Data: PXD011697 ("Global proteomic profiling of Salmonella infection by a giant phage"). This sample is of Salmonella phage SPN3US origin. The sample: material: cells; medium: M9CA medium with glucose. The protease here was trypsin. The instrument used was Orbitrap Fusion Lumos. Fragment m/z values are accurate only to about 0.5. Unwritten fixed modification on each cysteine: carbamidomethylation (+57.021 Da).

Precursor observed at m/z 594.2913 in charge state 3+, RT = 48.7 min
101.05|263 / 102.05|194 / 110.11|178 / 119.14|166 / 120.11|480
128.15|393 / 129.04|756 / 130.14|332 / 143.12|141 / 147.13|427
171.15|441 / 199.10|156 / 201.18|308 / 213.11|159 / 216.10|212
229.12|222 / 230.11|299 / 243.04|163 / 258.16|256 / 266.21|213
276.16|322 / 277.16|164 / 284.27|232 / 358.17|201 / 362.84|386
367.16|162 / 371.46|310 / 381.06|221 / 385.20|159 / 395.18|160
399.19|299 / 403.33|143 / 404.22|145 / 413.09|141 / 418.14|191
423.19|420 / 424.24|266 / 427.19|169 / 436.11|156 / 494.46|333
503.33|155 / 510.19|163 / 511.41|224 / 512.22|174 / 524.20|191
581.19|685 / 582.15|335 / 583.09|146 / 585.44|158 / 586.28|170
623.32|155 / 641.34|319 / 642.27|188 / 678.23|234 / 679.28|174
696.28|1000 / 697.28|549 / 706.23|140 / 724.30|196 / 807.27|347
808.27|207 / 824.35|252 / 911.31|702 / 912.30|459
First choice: (ac)-LKDLETQSQDGTFEK
Estimated confidence: 80%
Not ruled out: nothing close
Neutral mass: 1779.852 Da
Assigned peaks:
m/z 147.13: y1 +K
m/z 276.16: y2 +E
m/z 423.19: y3 +F
m/z 524.20: y4 +T
m/z 581.19: y5 +G
m/z 696.28: y6 +D
m/z 824.35: y7 +Q
m/z 911.31: y8 +S
m/z 284.27: b2 +(ac)-LK
m/z 399.19: b3 +D
m/z 641.34: b5 +LE
m/z 129.04: y1-18
m/z 258.16: y2-18
m/z 678.23: y6-18
m/z 623.32: b5-18
m/z 128.15: a1
m/z 120.11: F immonium
m/z 582.15: y5 M+1
m/z 697.28: y6 M+1
m/z 912.30: y8 M+1